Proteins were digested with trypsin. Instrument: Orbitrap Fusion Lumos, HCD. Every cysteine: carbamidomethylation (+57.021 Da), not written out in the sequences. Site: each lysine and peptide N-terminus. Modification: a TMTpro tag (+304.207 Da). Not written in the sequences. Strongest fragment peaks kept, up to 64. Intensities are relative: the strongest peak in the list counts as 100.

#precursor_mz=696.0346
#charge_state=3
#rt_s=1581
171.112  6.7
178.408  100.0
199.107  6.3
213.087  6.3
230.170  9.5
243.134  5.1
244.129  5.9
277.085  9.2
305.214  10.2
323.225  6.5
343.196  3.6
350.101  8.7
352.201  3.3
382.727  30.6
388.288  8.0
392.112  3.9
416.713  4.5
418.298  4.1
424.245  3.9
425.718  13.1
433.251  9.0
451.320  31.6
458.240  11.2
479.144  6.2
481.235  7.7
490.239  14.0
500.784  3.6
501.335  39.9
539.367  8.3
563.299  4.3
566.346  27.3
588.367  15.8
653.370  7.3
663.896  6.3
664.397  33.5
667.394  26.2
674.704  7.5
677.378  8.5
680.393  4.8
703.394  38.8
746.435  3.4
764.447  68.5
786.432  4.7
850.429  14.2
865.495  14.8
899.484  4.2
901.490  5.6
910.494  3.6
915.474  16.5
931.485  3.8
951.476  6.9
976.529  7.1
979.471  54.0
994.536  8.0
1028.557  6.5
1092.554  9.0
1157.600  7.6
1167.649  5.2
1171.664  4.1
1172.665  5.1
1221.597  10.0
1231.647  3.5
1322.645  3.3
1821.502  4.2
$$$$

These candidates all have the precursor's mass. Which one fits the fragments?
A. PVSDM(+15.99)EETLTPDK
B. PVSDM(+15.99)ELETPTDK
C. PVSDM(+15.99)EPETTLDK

PVSDM(+15.99)ELETPTDK (B).

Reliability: 99%
Fragment annotation: [(171.112, "internal TP-CO"), (199.107, "internal TP"), (243.134, "internal EL"), (277.085, "internal M(+15.99)E"), (305.214, "intact tag"), (350.101, "internal SDM(+15.99)"), (382.727, "y4++"), (392.112, "internal DM(+15.99)E"), (424.245, "y5-H2O++"), (433.251, "y5++"), (451.320, "y1"), (479.144, "internal SDM(+15.99)E"), (501.335, "b2"), (566.346, "y2"), (588.367, "b3"), (667.394, "y3"), (674.704, "precursor-CH4SO+++"), (703.394, "b4"), (746.435, "y4-H2O"), (764.447, "y4"), (786.432, "b5-CH4SO"), (850.429, "b5"), (865.495, "y5"), (915.474, "b6-CH4SO"), (951.476, "a6"), (976.529, "y6-H2O"), (979.471, "b6"), (994.536, "y6"), (1028.557, "b7-CH4SO"), (1092.554, "b7"), (1157.600, "b8-CH4SO"), (1221.597, "b8"), (1322.645, "b9")]